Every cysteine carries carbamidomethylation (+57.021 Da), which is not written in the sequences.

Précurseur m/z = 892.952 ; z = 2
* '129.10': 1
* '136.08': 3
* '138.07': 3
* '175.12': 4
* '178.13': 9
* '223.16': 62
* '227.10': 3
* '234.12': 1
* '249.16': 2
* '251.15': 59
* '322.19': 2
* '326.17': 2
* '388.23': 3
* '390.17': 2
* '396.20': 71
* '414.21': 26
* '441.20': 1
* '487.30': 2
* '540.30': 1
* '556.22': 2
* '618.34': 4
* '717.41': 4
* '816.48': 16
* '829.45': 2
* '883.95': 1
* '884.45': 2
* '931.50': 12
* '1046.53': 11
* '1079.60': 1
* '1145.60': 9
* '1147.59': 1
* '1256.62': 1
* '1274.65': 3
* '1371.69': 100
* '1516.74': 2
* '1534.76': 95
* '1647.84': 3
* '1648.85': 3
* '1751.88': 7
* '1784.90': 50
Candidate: HIYPEVDDVVMVNVR
Chance of being right: 99%
Next best: none
Mods: none; Backbone bonds with an ion: 13 of 14; Residues whose order the peaks leave open: N13-V14
Annotated peaks:
175.12  y1
388.23  y3
487.30  y4
618.34  y5
717.41  y6
816.48  y7
931.50  y8
1046.53  y9
1145.60  y10
1274.65  y11
1371.69  y12
1534.76  y13
1647.84  y14
251.15  b2
414.21  b3
1256.62  y11-H2O
1516.74  y13-H2O
396.20  b3-H2O
223.16  a2
883.95  precursor-H2O++
884.45  precursor-NH3++
1784.90  precursor
227.10  int. PE
326.17  int. PEV
390.17  int. YPE
441.20  int. PEVD
556.22  int. PEVDD
136.08  Imm-Y
1648.85  y14 13C

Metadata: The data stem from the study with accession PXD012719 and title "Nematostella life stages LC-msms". The biological material was derived from Nematostella vectensis. Proteolysis: trypsin. Spectra from Q Exactive. Note that fragments of known charge are reported as if singly charged.